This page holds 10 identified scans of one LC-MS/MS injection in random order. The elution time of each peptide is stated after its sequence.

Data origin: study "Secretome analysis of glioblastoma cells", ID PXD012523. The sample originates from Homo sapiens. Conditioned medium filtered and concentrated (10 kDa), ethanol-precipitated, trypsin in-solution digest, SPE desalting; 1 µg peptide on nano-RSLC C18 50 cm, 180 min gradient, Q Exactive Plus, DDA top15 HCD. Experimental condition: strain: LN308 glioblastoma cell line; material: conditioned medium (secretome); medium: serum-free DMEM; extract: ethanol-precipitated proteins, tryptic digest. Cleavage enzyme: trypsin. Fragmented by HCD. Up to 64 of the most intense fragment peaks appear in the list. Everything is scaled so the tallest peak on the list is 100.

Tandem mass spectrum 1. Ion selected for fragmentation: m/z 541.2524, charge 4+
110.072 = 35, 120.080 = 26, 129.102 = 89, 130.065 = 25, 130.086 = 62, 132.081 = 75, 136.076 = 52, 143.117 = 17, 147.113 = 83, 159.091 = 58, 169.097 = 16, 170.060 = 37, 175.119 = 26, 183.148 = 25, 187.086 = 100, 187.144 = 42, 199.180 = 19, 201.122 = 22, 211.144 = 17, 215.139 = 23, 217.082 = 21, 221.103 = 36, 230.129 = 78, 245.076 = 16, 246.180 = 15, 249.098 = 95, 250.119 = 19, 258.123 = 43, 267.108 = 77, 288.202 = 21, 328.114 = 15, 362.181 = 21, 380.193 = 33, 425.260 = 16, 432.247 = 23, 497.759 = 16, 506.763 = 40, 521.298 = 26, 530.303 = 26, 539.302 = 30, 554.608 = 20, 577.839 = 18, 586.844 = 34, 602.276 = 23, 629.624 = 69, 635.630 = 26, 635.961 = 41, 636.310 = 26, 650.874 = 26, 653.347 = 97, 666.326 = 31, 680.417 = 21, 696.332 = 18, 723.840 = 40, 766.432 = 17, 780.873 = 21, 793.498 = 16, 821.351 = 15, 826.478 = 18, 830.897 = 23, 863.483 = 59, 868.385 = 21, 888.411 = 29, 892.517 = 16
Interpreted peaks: 147.113 y1; 246.180 y2; 602.276 y9^2; 666.326 y10^2; 723.840 y11^2; 830.897 y13^2; 888.411 y14^2; 635.630 y15^3; 258.123 b2; 129.102 y1-H2O; 130.086 y1-NH3; 230.129 a2; 136.076 imm(Y); 159.091 imm(W); 635.961 y15^3 iso1
Proposed peptides:
#1 AWEDTLDKYC(cam)DREYAVK, confident, 99%
Likely interfering peptide: EHILELRPAIQPLNNHIR [z=4] - 175.119 y1; 267.108 b2; 288.202 y2; 380.193 b3; 425.260 y3; 539.302 y4; 653.347 y5; 766.432 y6; 863.483 y7
Eluted at 60.2 min

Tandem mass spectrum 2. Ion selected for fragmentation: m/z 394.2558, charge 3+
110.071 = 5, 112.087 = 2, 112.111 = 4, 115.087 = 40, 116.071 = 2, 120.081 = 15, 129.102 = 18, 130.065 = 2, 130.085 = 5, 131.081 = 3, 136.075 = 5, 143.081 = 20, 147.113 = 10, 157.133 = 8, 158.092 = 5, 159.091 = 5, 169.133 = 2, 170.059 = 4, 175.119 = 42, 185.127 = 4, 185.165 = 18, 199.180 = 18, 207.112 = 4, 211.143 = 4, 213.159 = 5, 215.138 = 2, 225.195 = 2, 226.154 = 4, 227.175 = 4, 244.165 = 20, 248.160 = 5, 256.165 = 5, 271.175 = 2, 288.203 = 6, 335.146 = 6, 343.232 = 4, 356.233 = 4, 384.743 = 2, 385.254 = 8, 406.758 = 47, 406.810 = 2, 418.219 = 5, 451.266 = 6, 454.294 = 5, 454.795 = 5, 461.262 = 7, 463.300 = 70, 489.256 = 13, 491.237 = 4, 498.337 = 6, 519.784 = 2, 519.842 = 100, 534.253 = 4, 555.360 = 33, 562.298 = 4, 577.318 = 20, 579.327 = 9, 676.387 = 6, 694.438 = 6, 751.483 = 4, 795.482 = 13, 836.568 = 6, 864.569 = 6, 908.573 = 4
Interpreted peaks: 175.119 y1; 288.203 y2; 385.254 y3; 498.337 y4; 356.233 y6^2; 406.758 y7^2; 463.300 y8^2; 519.842 y9^2; 555.360 y10^2; 143.081 b2; 256.165 b3; 158.092 y1-NH3; 271.175 y2-NH3; 694.438 y6-NH3; 795.482 y7-NH3; 908.573 y8-NH3; 454.294 y8-H2O^2; 115.087 a2; 157.133 int AL-CO; 185.127 int AL; 199.180 int LL-CO; 211.143 int LP; 215.138 int LT; 227.175 int LL; 112.087 imm(R-NH3); 454.795 y8-H2O^2 iso1
Proposed peptides:
#1 AALLTGRLPIR, confident, 99%
Eluted at 58.2 min

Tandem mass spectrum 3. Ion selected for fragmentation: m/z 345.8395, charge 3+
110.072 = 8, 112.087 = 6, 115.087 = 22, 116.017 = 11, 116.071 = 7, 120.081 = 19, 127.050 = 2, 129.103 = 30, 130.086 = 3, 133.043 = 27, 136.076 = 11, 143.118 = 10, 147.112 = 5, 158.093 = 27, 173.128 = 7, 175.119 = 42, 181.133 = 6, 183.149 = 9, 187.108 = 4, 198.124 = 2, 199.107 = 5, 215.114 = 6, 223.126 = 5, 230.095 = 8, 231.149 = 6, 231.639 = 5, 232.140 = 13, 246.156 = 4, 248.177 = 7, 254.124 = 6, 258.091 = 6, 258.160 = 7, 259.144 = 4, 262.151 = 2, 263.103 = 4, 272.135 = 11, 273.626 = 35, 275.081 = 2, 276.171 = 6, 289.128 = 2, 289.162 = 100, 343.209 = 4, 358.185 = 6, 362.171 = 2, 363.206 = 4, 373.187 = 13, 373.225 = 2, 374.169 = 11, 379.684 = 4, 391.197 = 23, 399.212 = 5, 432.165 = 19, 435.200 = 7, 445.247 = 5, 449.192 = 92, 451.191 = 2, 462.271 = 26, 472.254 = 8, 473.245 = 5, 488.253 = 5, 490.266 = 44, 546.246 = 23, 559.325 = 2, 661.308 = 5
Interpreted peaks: 175.119 y1; 232.140 y2; 289.162 y3; 449.192 y4; 546.246 y5; 273.626 y5^2; 276.171 b2; 391.197 b3; 490.266 b4; 158.093 y1-NH3; 215.114 y2-NH3; 272.135 y3-NH3; 432.165 y4-NH3; 258.160 b2-H2O; 259.144 b2-NH3; 373.187 b3-H2O; 374.169 b3-NH3; 472.254 b4-H2O; 473.245 b4-NH3; 248.177 a2; 363.206 a3; 462.271 a4; 230.095 int PC(cam)-CO; 258.091 int PC(cam); 263.103 int FD; 275.081 int C(cam)GG; 362.171 int FDV; 112.087 imm(R-NH3); 120.081 imm(F); 133.043 imm(C(cam))
Proposed peptides:
#1 KFDVPC(cam)GGR, confident, 99%
Eluted at 20.5 min

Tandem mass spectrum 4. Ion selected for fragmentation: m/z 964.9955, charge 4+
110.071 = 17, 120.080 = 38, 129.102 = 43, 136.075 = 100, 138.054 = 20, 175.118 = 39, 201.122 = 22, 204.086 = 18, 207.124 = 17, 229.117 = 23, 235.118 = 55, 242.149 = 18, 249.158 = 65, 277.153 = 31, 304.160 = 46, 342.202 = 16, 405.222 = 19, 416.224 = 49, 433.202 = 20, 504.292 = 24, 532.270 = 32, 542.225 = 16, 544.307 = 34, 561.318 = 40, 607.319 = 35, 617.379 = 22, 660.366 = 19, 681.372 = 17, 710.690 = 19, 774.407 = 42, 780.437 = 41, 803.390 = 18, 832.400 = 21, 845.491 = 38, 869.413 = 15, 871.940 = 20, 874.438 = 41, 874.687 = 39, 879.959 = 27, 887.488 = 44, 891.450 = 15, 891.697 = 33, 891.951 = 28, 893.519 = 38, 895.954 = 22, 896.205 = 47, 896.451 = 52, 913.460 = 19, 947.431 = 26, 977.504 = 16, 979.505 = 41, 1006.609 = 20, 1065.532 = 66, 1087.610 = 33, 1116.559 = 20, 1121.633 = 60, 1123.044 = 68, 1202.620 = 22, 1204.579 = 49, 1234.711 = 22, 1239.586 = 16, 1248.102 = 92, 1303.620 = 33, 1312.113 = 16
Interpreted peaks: 175.118 y1; 304.160 y2; 433.202 y3; 532.270 y4; 660.366 y5; 774.407 y6; 887.488 y7; 1087.610 y9; 544.307 y9^2; 1202.620 y10; 879.959 y15^2; 979.505 y17^2; 1065.532 y19^2; 710.690 y19^3; 1123.044 y20^2; 1204.579 y21^2; 803.390 y21^3; 1248.102 y22^2; 832.400 y22^3; 1312.113 y23^2; 895.954 y32^4; 277.153 b2; 681.372 b6; 780.437 b7; 893.519 b8; 1006.609 b9; 1121.633 b10; 561.318 b10^2; 1234.711 b11; 1239.586 y22-NH3^2; 1303.620 y23-NH3^2; 249.158 a2; 201.122 int SI; 207.124 int PH-CO; 229.117 int LD; 235.118 int PH; 242.149 int LQ; 342.202 int LLD; 405.222 int PHGL; 504.292 int PHGLV; 617.379 int PHGLVL; 110.071 imm(H); 136.075 imm(Y); 896.205 y32^4 iso1; 896.451 y32^4 iso2
Proposed peptides:
#1 IYPHGLVLLDLQSYDGDAQGKEEIDSILNKVEER, confident, 99%
Eluted at 118.5 min

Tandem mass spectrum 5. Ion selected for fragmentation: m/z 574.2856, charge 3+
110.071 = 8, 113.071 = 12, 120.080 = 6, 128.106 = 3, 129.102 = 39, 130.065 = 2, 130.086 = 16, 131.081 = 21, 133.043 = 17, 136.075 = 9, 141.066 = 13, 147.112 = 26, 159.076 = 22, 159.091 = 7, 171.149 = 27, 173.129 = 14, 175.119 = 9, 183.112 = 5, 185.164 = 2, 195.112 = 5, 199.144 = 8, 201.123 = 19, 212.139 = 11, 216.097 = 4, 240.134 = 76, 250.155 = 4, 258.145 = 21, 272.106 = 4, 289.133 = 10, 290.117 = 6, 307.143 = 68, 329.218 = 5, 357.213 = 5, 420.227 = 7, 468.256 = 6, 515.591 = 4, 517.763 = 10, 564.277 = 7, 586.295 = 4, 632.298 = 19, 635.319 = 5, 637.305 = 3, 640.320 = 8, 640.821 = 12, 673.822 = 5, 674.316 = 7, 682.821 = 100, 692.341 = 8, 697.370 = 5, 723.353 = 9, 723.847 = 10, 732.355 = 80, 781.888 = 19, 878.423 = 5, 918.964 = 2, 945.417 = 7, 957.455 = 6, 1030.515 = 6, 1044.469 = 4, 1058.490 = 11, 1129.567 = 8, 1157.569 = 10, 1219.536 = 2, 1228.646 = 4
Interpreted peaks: 147.112 y1; 307.143 y2; 420.227 y3; 564.277 y5; 635.319 y6; 692.341 y7; 878.423 y8; 517.763 y9^2; 632.298 y11^2; 682.821 y12^2; 732.355 y13^2; 781.888 y14^2; 159.076 b2; 258.145 b3; 357.213 b4; 1157.569 b11; 129.102 y1-H2O; 130.086 y1-NH3; 289.133 y2-H2O; 290.117 y2-NH3; 673.822 y12-H2O^2; 723.353 y13-H2O^2; 723.847 y13-NH3^2; 141.066 b2-H2O; 240.134 b3-H2O; 131.081 a2; 329.218 a4; 1129.567 a11; 171.149 int VV-CO; 173.129 int TV-CO; 183.112 int TV-H2O; 199.144 int VV; 201.123 int TV; 216.097 int TN; 133.043 imm(C(cam)); 159.091 imm(W)
Proposed peptides:
#1 GTVVTNDRWGAGSIC(cam)K, confident, 99%
Eluted at 40.1 min

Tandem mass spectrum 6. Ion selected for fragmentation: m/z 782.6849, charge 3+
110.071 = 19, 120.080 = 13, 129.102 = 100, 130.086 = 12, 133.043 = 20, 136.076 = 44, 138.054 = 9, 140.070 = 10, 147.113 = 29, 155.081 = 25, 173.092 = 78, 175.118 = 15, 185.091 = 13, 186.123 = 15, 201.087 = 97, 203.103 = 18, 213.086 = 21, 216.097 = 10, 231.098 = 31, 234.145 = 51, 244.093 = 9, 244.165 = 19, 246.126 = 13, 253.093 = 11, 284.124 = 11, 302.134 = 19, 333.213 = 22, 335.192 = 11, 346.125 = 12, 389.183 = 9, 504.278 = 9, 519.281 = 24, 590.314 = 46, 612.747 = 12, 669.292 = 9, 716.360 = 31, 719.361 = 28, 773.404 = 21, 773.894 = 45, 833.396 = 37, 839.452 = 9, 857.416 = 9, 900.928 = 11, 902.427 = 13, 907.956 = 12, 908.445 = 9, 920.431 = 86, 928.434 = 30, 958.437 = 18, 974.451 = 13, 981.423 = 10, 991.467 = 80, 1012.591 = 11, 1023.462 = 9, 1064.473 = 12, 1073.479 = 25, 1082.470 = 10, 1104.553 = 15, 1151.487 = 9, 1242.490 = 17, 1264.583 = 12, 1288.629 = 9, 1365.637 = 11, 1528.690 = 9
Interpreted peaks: 147.113 y1; 234.145 y2; 333.213 y3; 519.281 y5; 590.314 y6; 719.361 y7; 833.396 y8; 920.431 y9; 991.467 y10; 1104.553 y11; 1264.583 y12; 1365.637 y13; 1528.690 y14; 857.416 y16^2; 900.928 y17^2; 958.437 y18^2; 1073.479 y20^2; 201.087 b2; 302.134 b3; 981.423 b9; 1082.470 b10; 1242.490 b11; 129.102 y1-H2O; 130.086 y1-NH3; 902.427 y9-H2O; 974.451 y10-NH3; 284.124 b3-H2O; 612.747 b11-H2O^2; 669.292 b12-H2O^2; 173.092 a2; 186.123 int GK; 203.103 int ET-CO; 213.086 int ET-H2O; 216.097 int NE-CO; 231.098 int ET; 244.093 int NE; 346.125 int TED; 133.043 imm(C(cam)); 136.076 imm(Y)
Proposed peptides:
#1 AETEDSGKYTC(cam)IASNEAGEVSK, confident, 99%
Eluted at 40.1 min

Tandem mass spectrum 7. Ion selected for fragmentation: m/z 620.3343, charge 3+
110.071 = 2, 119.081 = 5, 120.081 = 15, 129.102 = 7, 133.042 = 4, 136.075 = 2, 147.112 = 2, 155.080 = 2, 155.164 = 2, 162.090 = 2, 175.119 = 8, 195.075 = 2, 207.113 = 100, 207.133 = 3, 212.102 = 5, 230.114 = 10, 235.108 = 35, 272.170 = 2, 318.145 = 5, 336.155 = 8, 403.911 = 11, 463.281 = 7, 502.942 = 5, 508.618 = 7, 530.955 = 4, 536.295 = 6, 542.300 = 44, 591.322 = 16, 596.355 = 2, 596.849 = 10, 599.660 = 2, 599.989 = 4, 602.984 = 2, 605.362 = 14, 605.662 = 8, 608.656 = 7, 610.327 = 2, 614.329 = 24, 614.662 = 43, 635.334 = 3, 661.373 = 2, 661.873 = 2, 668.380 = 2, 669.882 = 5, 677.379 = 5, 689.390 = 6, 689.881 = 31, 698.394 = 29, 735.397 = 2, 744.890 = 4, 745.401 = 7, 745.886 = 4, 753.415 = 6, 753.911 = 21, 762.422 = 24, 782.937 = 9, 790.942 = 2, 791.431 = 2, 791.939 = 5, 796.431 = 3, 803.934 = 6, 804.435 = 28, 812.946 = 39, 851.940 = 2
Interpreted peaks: 175.119 y1; 272.170 y2; 463.281 y8^2; 605.362 y11^2; 669.882 y12^2; 698.394 y13^2; 762.422 y14^2; 508.618 y14^3; 812.946 y15^2; 542.300 y15^3; 591.322 y16^3; 235.108 b2; 336.155 b3; 596.355 y11-H2O^2; 596.849 y11-NH3^2; 661.373 y12-NH3^2; 689.390 y13-H2O^2; 689.881 y13-NH3^2; 753.415 y14-H2O^2; 753.911 y14-NH3^2; 803.934 y15-H2O^2; 804.435 y15-NH3^2; 318.145 b3-H2O; 207.113 a2; 614.329 prec-H2O^3; 614.662 prec-NH3^3; 212.102 int TQ-H2O; 230.114 int TQ; 120.081 imm(F); 661.873 y12-NH3^2 iso1
Proposed peptides:
#1 SFTQGEGARPLSTRVPR, confident, 99%
Eluted at 29.9 min

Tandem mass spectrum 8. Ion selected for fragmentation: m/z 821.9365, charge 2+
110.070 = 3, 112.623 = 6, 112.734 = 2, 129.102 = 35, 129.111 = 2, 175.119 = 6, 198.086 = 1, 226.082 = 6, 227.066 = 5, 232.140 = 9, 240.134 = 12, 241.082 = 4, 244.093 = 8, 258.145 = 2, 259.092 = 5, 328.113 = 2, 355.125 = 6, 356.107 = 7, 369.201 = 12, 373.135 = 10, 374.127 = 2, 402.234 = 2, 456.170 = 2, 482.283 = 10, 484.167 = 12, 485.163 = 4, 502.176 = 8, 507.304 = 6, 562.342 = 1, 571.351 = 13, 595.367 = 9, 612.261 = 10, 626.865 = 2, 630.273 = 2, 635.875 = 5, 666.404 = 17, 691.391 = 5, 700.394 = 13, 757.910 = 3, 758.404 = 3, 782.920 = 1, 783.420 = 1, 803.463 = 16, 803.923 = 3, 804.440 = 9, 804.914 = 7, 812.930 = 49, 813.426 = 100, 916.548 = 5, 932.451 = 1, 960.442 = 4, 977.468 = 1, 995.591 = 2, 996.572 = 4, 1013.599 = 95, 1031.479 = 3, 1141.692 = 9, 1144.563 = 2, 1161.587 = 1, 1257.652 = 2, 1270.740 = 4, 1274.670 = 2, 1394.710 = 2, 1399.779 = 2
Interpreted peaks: 175.119 y1; 232.140 y2; 369.201 y3; 482.283 y4; 595.367 y5; 666.404 y6; 803.463 y7; 402.234 y7^2; 916.548 y8; 1013.599 y9; 507.304 y9^2; 1141.692 y10; 571.351 y10^2; 1270.740 y11; 635.875 y11^2; 1399.779 y12; 700.394 y12^2; 757.910 y13^2; 244.093 b2; 373.135 b3; 502.176 b4; 630.273 b5; 977.468 b8; 1161.587 b10; 1274.670 b11; 996.572 y9-NH3; 626.865 y11-H2O^2; 691.391 y12-H2O^2; 226.082 b2-H2O; 227.066 b2-NH3; 355.125 b3-H2O; 356.107 b3-NH3; 484.167 b4-H2O; 612.261 b5-H2O; 960.442 b8-NH3; 1031.479 b9-NH3; 1144.563 b10-NH3; 1257.652 b11-NH3; 1394.710 b12-NH3; 812.930 prec-H2O^2; 813.426 prec-NH3^2; 240.134 int EK-H2O; 241.082 int EE-H2O; 258.145 int EK; 259.092 int EE; 110.070 imm(H)
Proposed peptides:
#1 QDEEKPLHALLHGR, confident, 99%
Eluted at 31.3 min

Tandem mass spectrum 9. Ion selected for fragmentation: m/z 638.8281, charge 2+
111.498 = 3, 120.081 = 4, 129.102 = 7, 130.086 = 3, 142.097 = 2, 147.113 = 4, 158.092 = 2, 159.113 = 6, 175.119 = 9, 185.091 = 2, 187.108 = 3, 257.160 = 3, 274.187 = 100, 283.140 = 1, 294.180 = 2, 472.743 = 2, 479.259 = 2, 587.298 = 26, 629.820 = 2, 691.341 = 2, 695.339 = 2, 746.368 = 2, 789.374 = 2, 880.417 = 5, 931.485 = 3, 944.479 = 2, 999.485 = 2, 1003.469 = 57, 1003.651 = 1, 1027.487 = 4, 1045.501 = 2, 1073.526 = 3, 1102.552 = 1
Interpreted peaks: 175.119 y1; 274.187 y2; 746.368 y6; 187.108 b2; 789.374 b7; 1003.469 b9; 158.092 y1-NH3; 257.160 y2-NH3; 1073.526 y9-NH3; 159.113 a2; 629.820 prec-H2O^2
Proposed peptides:
#1 SVTSREEVDVR, confident, 99%
Eluted at 14.8 min

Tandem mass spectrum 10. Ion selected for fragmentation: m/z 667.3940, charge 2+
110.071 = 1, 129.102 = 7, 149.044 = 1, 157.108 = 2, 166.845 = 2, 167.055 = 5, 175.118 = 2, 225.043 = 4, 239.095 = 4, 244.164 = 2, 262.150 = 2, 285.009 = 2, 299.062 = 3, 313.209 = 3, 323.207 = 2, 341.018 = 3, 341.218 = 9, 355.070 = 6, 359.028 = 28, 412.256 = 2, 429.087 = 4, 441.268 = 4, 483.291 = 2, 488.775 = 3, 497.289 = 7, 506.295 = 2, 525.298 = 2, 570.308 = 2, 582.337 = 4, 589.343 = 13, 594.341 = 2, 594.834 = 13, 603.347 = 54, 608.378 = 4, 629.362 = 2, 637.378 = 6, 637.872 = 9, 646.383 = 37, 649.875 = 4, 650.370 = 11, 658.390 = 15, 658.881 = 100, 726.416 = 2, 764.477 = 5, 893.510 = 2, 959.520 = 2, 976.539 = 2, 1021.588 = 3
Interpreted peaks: 244.164 y2; 341.218 y3; 412.256 y4; 608.378 y6; 764.477 y7; 893.510 y8; 1021.588 y9; 589.343 y10^2; 313.209 b2; 441.268 b3; 570.308 b4; 726.416 b5; 497.289 b8^2; 594.341 b10^2; 129.102 y1-H2O; 323.207 y3-H2O; 976.539 b8-NH3; 488.775 b8-NH3^2; 658.390 prec-H2O^2; 658.881 prec-NH3^2
Proposed peptides:
#1 RRQERPVAPPK, confident, 99%
Eluted at 2.3 min